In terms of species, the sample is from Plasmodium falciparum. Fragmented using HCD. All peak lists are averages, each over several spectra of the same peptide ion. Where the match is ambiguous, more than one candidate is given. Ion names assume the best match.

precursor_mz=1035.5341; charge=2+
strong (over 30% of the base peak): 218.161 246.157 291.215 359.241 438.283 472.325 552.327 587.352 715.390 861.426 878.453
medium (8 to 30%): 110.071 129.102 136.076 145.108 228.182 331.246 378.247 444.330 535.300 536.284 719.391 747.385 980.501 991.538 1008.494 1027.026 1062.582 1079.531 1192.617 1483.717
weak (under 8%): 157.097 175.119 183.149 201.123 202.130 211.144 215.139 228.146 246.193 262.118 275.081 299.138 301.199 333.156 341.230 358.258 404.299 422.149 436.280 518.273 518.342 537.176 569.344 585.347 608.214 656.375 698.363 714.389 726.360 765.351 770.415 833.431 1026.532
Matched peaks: 136.08 imm. Y; 145.11 cleaved tag; 218.16 a1; 246.16 b1; 262.12 int(NF); 275.08 int(C[+57.0215]N); 291.22 y1; 331.25 a2; 333.16 int(NFA); 341.23 b2-H2O; 359.24 b2; 422.15 int(C[+57.0215]NF); 438.28 y2; 444.33 a3; 472.33 b3; 535.30 y3-NH3; 537.18 int(DC[+57.0215]NF); 552.33 y3; 569.34 b4-H2O; 587.35 b4; 698.36 y4-NH3; 715.39 y4; 719.39 a5; 747.39 b5; 833.43 a6; 861.43 b6; 878.45 y5; 980.50 a7; 991.54 y6; 1008.49 b7; 1026.53 precursor-H2O 2+; 1027.03 precursor-NH3 2+; 1062.58 y7; 1079.53 b8; 1192.62 b9; 1483.72 y10
Sequences that fit:
1. [+144.1021]-TLLDC[+57.0215]NFALYYNFK[+144.1021] 0.99
Theoretical neutral mass: 2069.0536 Da
Organism: Plasmodium falciparum
Residues the ladder does not order: none